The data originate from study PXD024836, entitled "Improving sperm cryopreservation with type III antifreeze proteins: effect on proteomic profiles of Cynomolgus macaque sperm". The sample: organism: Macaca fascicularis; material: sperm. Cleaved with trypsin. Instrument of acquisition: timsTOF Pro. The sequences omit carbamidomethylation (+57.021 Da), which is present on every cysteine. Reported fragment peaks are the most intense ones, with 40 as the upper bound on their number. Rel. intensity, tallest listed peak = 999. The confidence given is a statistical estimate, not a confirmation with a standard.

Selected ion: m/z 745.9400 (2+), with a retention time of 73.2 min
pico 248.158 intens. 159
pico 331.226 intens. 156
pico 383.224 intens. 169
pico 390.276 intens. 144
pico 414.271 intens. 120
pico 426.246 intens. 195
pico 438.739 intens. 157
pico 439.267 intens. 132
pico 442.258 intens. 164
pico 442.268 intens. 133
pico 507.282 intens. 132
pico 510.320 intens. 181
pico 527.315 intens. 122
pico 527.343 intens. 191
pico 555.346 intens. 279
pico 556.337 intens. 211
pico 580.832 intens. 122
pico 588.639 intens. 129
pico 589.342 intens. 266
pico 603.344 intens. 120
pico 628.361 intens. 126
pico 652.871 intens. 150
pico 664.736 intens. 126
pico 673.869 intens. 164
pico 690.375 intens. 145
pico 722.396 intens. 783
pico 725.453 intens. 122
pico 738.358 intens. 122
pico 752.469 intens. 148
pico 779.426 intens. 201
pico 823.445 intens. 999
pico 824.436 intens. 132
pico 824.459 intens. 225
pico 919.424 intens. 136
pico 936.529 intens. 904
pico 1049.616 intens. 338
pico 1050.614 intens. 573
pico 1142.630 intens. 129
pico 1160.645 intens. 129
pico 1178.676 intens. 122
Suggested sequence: SLLQLLTPTYITK
Estimated confidence: 99%
Also possible: n/a
Calculated mass: 1489.8756 Da; Share of listed intensity explained: 47%; Cleavages seen: 6 of 12; Residues whose order the peaks leave open: S1-L3, P8-I11, T12-K13
What each peak is:
y2 248.16
b4 442.27
y4-NH3 507.28
b5 555.35
y10-NH3(2+) 580.83
y10(2+) 589.34
y6 722.40
y7 823.45
y8 936.53
y9 1049.62
y10-NH3 1160.65